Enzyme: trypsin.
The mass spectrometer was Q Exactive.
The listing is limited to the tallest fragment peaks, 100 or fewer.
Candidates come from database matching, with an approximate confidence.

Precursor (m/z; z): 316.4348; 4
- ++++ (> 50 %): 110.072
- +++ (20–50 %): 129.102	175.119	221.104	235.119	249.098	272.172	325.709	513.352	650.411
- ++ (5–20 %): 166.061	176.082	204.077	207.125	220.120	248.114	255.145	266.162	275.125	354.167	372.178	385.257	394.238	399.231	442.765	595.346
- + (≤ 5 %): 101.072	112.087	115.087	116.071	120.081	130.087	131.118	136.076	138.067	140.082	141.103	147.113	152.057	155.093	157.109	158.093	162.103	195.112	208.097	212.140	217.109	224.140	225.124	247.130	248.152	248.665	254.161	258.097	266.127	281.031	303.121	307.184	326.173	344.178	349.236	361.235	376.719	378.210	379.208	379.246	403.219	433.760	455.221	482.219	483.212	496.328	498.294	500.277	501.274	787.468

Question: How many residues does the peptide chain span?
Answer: 10 residues in total.

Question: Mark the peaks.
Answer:
imm Q: 101.072
imm H: 110.072
imm R-NH3: 112.087
y1-H2O: 157.109
y1-NH3: 158.093
y1: 175.119
internal HP-CO: 207.125
b2-H2O: 224.140
b2-NH3: 225.124
internal HP: 235.119
internal HH-CO: 247.130
y4-NH3++: 248.665
y2-H2O: 254.161
y2-NH3: 255.145
internal QH: 266.127
internal HK: 266.162
y2: 272.172
internal HH: 275.125
y5++: 325.709
internal HPH: 372.178
b3: 379.208
internal HKL: 379.246
y3: 385.257
y6++: 394.238
internal HHK: 403.219
y7++: 442.765
y4-NH3: 496.328
internal PHHK: 500.277
y4: 513.352
y5: 650.411
y6: 787.468

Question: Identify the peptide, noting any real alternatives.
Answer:
1. LQHPHHKLPR 0.99

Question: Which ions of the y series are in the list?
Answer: y1, y2, y3, y4, y5, y6 and y7.

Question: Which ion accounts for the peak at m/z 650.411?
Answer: m/z 650.411, ion y5, the last 5 residues (HKLPR), charge 1+.

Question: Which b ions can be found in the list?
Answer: b3.